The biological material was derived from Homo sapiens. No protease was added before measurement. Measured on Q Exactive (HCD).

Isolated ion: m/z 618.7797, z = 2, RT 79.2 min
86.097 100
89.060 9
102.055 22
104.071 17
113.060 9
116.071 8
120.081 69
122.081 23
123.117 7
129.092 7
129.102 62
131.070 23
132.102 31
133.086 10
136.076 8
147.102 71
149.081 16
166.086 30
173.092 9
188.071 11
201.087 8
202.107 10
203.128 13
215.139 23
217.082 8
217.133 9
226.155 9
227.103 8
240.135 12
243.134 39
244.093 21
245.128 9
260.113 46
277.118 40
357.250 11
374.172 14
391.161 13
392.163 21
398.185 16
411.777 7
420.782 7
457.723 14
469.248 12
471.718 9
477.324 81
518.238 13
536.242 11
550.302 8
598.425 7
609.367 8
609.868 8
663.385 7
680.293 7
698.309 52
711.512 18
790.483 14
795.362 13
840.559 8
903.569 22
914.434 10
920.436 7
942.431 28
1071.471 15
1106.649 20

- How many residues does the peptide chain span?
  10 amino acid residues.

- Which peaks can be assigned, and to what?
  y_1 +F 166.086
b_2 +AE 201.087
b_6 698.309
b_7 +P 795.362
b_7 2+ 398.185
b_8 +F 942.431
b_8 2+ 471.718
b_9 +E 1071.471
b_9 2+ 536.242
y_2-H2O 277.118
b_6-H2O 680.293
a_2 173.092
a_8 914.434
internal PFE 374.172
immonium E 102.055
immonium F 120.081

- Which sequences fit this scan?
  AEREPDPFEF, probability 0.99

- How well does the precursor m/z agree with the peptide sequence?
  Expected m/z 618.7802; deviation -0.8 ppm.

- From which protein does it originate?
  Transcription initiation factor TFIID subunit 3 (TAF3, Q5VWG9), residues 400 to 409.